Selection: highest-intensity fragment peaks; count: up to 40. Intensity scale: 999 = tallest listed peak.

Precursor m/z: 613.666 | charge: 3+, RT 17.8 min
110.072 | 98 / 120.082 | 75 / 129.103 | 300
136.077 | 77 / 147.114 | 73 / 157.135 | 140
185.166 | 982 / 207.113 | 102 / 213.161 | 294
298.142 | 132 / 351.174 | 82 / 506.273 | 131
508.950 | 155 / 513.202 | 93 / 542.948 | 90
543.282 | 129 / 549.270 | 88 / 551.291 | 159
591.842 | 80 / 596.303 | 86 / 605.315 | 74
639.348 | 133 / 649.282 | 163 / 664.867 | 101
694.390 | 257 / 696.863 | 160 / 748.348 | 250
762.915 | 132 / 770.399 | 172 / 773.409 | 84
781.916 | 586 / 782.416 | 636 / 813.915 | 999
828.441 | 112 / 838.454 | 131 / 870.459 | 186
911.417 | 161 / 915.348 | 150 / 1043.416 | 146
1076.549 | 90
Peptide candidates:
  VLSFDQDKQKVSLGM[Oxidation]K (confidence 99%)
Monoisotopic mass: 1837.9608 Da
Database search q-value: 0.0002
Neutral mass: 1837.976 Da
Annotation:
m/z 813.915: y14++
m/z 185.166: a2
m/z 782.416: y14-CH4SO++ M+1
m/z 781.916: y14-CH4SO++
m/z 129.103: y1-H2O
m/z 213.161: b2
m/z 870.459: y15++
m/z 770.399: y13++
m/z 696.863: y12++
m/z 551.291: y5
m/z 639.348: y11++
m/z 838.454: y15-CH4SO++
m/z 543.282: y14+++ M+1
m/z 664.867: y12-CH4SO++
m/z 542.948: y14+++
m/z 773.409: b14++
m/z 351.174: y3
m/z 120.082: imm F
m/z 147.114: y1

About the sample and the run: Sample conditions: material: cells; genotype: wild type; treatment: electron donor: ethanol; dose: 20 mM; medium: sulfate basal medium with cobalt and vitamin B12; time: mid-exponential phase. Digestion enzyme: trypsin. Fragmentation by HCD; spectra measured on Orbitrap Exploris 480.